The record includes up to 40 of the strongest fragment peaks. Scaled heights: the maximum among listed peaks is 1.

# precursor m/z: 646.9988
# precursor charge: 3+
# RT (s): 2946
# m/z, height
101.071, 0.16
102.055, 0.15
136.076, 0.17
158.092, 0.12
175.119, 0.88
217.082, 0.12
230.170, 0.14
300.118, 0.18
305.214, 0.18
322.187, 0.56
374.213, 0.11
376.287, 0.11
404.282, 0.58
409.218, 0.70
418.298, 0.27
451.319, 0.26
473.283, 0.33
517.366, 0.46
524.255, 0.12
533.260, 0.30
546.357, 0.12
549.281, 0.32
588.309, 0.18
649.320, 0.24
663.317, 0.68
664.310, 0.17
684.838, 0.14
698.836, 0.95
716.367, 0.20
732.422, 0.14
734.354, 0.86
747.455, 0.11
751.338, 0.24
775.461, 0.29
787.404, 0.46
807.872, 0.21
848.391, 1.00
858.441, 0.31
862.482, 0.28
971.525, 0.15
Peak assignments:
mz,ion
175.12,y1 +R
549.28,y4 +LC(+57.02)T
664.31,y5 +D
751.34,y6 +S
848.39,y7 +P
404.28,b1 +(+304.21)-V
517.37,b2 +I
747.46,b4 +ET
862.48,b5 +D
158.09,y1-NH3
376.29,a1
300.12,int PSD
101.07,immonium Q
102.06,immonium E
305.21,whole tag
Candidate: (+304.21)-VIETDTQPSDLC(+57.02)TR
Estimated probability: 99%
PTMs: a TMTpro tag on the N-terminus and carbamidomethylation on C12
Calculated mass: 1937.9689 Da
Error: +2.9 ppm
Bonds covered: 9 of 13
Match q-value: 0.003
Probable co-eluting peptide: (+304.21)-ADRDESSPYAAM(+15.99)LAAQDVAQR/4 at m/z 647.07, with y3 374.21, y4 473.28, y5 588.31, y6 716.37, y7 787.40, y8 858.44, y9 971.53

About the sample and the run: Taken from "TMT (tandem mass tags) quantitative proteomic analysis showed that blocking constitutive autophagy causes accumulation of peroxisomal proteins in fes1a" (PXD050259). Sample species: Arabidopsis thaliana. Sample details: material: seedlings; medium: MS solid medium. Proteins were digested with trypsin. Data were collected with HCD fragmentation on Q Exactive HF.